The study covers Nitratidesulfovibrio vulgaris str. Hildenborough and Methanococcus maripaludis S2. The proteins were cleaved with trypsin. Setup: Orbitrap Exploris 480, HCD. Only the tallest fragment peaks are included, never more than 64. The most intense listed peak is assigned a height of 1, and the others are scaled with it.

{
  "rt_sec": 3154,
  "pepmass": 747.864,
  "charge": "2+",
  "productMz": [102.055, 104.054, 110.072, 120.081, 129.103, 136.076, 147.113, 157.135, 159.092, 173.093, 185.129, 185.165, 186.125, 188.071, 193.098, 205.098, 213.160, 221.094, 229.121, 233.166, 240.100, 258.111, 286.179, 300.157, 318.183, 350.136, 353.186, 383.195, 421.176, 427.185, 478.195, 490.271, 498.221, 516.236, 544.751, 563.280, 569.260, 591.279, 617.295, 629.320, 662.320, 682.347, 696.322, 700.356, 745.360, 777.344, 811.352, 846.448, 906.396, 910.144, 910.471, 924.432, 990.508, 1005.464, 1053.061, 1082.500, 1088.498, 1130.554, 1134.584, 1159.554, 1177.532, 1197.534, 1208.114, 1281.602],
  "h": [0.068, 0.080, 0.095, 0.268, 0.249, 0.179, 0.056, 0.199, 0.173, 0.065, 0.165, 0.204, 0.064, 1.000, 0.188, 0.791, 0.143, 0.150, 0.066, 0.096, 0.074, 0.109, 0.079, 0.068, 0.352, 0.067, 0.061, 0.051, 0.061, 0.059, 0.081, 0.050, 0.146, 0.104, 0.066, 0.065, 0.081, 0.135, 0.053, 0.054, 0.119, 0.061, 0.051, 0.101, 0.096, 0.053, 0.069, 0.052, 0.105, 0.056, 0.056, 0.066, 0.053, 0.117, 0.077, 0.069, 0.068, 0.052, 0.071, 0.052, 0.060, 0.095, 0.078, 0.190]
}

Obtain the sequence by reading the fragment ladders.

At charge 2+, a precursor m/z of 747.864 gives a neutral mass of 1493.713 Da.

y ions read from the C-terminal end; the starting point is water plus a proton (19.018):
y1 205.098: +186.080 = W
y2 318.183: +113.085 = L/I
y4 490.271: +172.088 = a gap that could be A + T
How far from the last y ion to MH+? 1004.45 = an open gap

b series, read from the N-terminus, beginning at a proton (1.007):
b2 221.094: +220.087 = a gap that could be G + Y
b3 350.136: +129.042 = E
b4 478.195: +128.059 = Q
b5 591.279: +113.084 = L/I
b6 662.320: +71.041 = A
b7 777.344: +115.024 = D
b8 906.396: +129.052 = E
b9 1005.464: +99.068 = V
b11 1177.532: +172.068 = a gap that could be A + T, or D + G
Whole peptide (MH+, less water) minus the last b ion: 299.18 = a gap that could be L/I + W

Together the steps give [gap 220.087]EQLADEV[gap 172.068]LW, with each open stretch written as its mass. Any L could be I.

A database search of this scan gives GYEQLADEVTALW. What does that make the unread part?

GY weighs 220.085, for the gap of 220.087.
TA weighs 172.085, for the gap of 172.068.
Its calculated mass is 1493.704 Da, and the precursor gives 1493.713.

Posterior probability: 0.99
Assigned peaks:
205.098  y1+
318.183  y2+
490.271  y4+
221.094  b2+
350.136  b3+
478.195  b4+
591.279  b5+
662.320  b6+
777.344  b7+
906.396  b8+
1005.464  b9+
1177.532  b11+
1088.498  b10-H2O+
193.098  a2+
286.179  TAL internal
300.157  LAD internal
421.176  YEQ internal
102.055  immonium E
136.076  immonium Y
159.092  immonium W